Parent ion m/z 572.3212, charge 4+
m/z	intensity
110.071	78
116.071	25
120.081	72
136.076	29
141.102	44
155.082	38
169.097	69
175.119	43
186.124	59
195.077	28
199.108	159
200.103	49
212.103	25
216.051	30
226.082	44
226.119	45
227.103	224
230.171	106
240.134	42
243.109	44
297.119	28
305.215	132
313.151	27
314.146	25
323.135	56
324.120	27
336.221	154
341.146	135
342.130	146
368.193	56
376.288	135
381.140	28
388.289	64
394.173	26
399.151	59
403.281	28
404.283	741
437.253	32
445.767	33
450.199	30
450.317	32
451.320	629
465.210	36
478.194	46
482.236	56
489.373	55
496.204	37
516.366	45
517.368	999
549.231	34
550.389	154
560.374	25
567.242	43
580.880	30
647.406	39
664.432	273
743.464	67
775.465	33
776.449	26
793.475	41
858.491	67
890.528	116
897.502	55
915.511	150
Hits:
1. (+304.21)-VIPEDGPAAQNPENVK(+304.21) (0.99)
Mods: a TMTpro tag on the N-terminus and a TMTpro tag on K16
Formula: C88[13C]14H166N22[15N]4O32
Theoretical neutral mass: 2285.2513 Da
Explained intensity: 82%
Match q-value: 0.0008
From protein: 2-oxoglutarate dehydrogenase complex component E1 (OGDH, Q02218)
Position in protein: 884-899
Taxon: Homo sapiens
Observed mass: 2285.256 Da
Matched peaks: b2 = 517.368, b1 = 404.283, y1 = 451.320, y3 = 664.432, int PE = 227.103, int PE-28 = 199.108, y2 = 550.389, b6 = 915.511, int PED = 342.130, int NPE = 341.146, a1 = 376.288, whole tag = 305.215, y5 = 890.528, int PA = 169.097, b4 = 743.464, b5 = 858.491, int PEDG = 399.151, int PAAQ = 368.193, int PAAQN = 482.236, int NPE-18 = 323.135, a2 = 489.373, b6-18 = 897.502, int AQ = 200.103, int GPA = 226.119, int QN = 243.109, int PA-28 = 141.102, int PEDGPA = 567.242, int PAA = 240.134, y4 = 793.475, y3-17 = 647.406, int GP = 155.082, int PEDGP = 496.204, y5(2+) = 445.767, y4-18 = 775.465, y5-17(2+) = 437.253, int PED-18 = 324.120, y4-17 = 776.449, int AQN = 314.146, int NP = 212.103

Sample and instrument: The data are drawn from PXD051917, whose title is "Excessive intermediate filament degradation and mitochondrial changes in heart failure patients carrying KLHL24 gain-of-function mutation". This sample is of Homo sapiens origin. Cardiomyocytes were lysed in SDS, reduced, alkylated, digested with trypsin, labelled with TMTpro, pooled and split into 20 high-pH fractions. FFPE heart tissue was digested label-free. Both were run on nanoLC C18 with Orbitrap Exploris 480 DDA. The enzyme used for digestion was trypsin. Fragmentation: HCD; instrument: Orbitrap Exploris 480.